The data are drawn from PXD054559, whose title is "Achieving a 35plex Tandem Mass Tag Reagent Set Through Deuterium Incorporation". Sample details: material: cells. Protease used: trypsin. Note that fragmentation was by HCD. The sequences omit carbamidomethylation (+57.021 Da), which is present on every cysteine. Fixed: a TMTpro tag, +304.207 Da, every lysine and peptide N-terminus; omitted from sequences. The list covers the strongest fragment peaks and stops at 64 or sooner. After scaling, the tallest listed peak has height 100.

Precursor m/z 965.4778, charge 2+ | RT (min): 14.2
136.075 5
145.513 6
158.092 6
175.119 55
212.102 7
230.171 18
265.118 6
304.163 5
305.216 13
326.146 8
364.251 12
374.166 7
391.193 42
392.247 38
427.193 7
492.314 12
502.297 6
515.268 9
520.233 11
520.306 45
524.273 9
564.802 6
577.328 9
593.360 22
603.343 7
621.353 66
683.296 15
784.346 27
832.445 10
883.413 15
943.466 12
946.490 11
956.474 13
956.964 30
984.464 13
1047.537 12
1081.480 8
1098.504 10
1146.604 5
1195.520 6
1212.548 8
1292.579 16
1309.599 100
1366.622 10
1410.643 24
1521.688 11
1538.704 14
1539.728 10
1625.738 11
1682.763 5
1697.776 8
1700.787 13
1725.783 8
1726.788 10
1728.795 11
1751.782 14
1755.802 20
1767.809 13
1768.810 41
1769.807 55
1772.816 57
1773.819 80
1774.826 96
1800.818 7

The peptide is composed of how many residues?
Residues: 14.

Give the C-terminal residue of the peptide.
That is arginine (R).

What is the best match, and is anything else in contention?
SQTPNNTVTYESER (prob. 0.99)

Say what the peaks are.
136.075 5 Imm-Y
145.513 6 ?
158.092 6 y1-NH3
175.119 55 y1
212.102 7 internal PN
230.171 18 ?
265.118 6 internal TY
304.163 5 y2
305.216 13 intact tag
326.146 8 internal PNN
364.251 12 a1
374.166 7 y3-NH3
391.193 42 y3
392.247 38 b1
427.193 7 internal TPNN
492.314 12 a2
502.297 6 b2-H2O
515.268 9 ?
520.233 11 y4
520.306 45 b2
524.273 9 ?
564.802 6 ?
577.328 9 ?
593.360 22 a3
603.343 7 b3-H2O
621.353 66 b3
683.296 15 y5
784.346 27 y6
832.445 10 b5
883.413 15 y7
943.466 12 ?
946.490 11 b6
956.474 13 precursor-H2O 2+
956.964 30 precursor-NH3 2+
984.464 13 y8
1047.537 12 b7
1081.480 8 y9-NH3
1098.504 10 y9
1146.604 5 b8
1195.520 6 y10-NH3
1212.548 8 y10
1292.579 16 y11-NH3
1309.599 100 y11
1366.622 10 ?
1410.643 24 y12
1521.688 11 y13-NH3
1538.704 14 y13
1539.728 10 ?
1625.738 11 ?
1682.763 5 ?
1697.776 8 ?
1700.787 13 ?
1725.783 8 ?
1726.788 10 ?
1728.795 11 ?
1751.782 14 ?
1755.802 20 ?
1767.809 13 ?
1768.810 41 ?
1769.807 55 ?
1772.816 57 ?
1773.819 80 ?
1774.826 96 ?
1800.818 7 ?

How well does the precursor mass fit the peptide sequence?
A theoretical m/z of 965.4773 puts the error at +0.5 ppm.

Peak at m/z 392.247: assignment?
What appears at m/z 392.247 is b1, namely the first residue (S), charge 1+.

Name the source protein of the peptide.
E3 ubiquitin-protein ligase RLIM (RLIM, Q9NVW2), residues 347 to 360.